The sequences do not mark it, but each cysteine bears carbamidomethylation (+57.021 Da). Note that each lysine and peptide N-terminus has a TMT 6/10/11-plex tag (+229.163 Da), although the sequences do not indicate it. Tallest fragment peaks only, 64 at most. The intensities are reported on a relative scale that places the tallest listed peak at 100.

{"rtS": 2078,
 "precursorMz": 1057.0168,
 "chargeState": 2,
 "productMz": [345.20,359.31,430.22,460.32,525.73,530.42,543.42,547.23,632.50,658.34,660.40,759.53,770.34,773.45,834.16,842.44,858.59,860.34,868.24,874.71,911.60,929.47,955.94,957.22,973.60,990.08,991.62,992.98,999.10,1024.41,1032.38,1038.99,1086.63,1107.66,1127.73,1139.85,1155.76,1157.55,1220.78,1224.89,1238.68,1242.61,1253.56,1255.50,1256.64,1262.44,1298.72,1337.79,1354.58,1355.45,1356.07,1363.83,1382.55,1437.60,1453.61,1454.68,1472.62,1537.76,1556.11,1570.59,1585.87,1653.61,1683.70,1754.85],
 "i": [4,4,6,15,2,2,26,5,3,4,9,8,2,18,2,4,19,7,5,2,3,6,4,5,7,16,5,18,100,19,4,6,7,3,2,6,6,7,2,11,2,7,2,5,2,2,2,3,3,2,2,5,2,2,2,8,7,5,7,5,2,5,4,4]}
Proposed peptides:
1) DDSIISS(ph)LDVTDIAPSR	very strong
Elemental formula: C83[13C]4H147N21[15N]O36P | Calculated mass: 2112.0191 Da | Cleavages seen: 14 of 16 | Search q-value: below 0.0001
Interpreted peaks: 359.31 y3; 430.22 y4; 543.42 y5; 658.34 y6; 759.53 y7; 858.59 y8; 973.60 y9; 1086.63 y10; 1253.56 y11; 345.20 b1; 460.32 b2; 547.23 b3; 660.40 b4; 773.45 b5; 1255.50 b9; 1354.58 b10; 1754.85 b14; 1155.76 y11-H3PO4; 1242.61 y12-H3PO4; 842.44 b6-H2O; 929.47 b7-H3PO4; 1157.55 b9-H3PO4; 1585.87 b13-H3PO4; 632.50 a4; 1355.45 b10 M+1

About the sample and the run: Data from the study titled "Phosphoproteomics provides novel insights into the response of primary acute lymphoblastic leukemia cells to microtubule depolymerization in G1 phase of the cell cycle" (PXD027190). The sample is from Homo sapiens. Experimental condition: strain: ALL-5 primary acute lymphoblastic leukemia cells; material: cells (G1 phase, elutriated); health: acute lymphoblastic leukemia; medium: Iscove's Modified Dulbecco's Medium with supplements; extract: phosphopeptide enriched (TiO2 and Fe-NTA). Proteins were cut into peptides with trypsin. Instrument: Orbitrap Fusion Lumos. Fragments were measured at unit resolution, so match them within 0.5 m/z.